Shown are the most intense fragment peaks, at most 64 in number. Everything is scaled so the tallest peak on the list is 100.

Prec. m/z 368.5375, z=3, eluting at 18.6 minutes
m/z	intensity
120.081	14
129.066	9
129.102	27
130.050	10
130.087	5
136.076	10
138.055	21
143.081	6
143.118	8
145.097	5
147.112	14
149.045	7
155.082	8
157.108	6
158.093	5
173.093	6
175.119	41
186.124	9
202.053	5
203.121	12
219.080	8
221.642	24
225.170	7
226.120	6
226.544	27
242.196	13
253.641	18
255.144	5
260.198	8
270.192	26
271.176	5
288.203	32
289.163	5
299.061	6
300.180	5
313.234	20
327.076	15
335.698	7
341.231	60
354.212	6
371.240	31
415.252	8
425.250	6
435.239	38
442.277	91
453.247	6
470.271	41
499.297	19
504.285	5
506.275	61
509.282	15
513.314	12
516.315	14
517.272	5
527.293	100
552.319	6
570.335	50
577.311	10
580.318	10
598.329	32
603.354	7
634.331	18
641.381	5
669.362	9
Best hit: RIAEGAAM(+15.99)IR, 99%
Modified residues: oxidation on M8; Calculated monoisotopic mass: 1102.5917 Da; Mass error: -0.9 ppm; Cleavages seen: 8 of 9; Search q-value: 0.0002; Source protein: Pyridoxal 5'-phosphate synthase subunit PdxS (pdxS, A0ABX5QT63); Protein positions: 137-146; Taxon: Fervidobacterium changbaicum; Measured neutral mass: 1102.591 Da; Stretches of unproven order: R1-I2
Fragment annotation: 129.066 (internal-GA) | 143.081 (internal-AA) | 157.108 (y1-H2O) | 158.093 (y1-NH3) | 175.119 (y1) | 219.080 (internal-AM(+15.99)) | 221.642 (y4-CH4SO^2) | 242.196 (a2) | 253.641 (y4^2) | 255.144 (b5-H2O^2) | 270.192 (b2) | 271.176 (y2-NH3) | 288.203 (y2) | 289.163 (y5^2) | 313.234 (a3) | 341.231 (b3) | 371.240 (y3-CH4SO) | 435.239 (y3) | 442.277 (a4) | 453.247 (b4-NH3) | 470.271 (b4) | 499.297 (a5) | 506.275 (y4) | 509.282 (b5-H2O) | 513.314 (y5-CH4SO) | 527.293 (b5) | 570.335 (a6) | 577.311 (y5) | 580.318 (b6-H2O) | 598.329 (b6) | 634.331 (y6) | 669.362 (b7)

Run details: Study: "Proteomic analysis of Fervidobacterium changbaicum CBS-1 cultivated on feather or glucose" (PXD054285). The sample was sourced from Fervidobacterium changbaicum. Protease: trypsin. Instrument of acquisition: Orbitrap Exploris 480.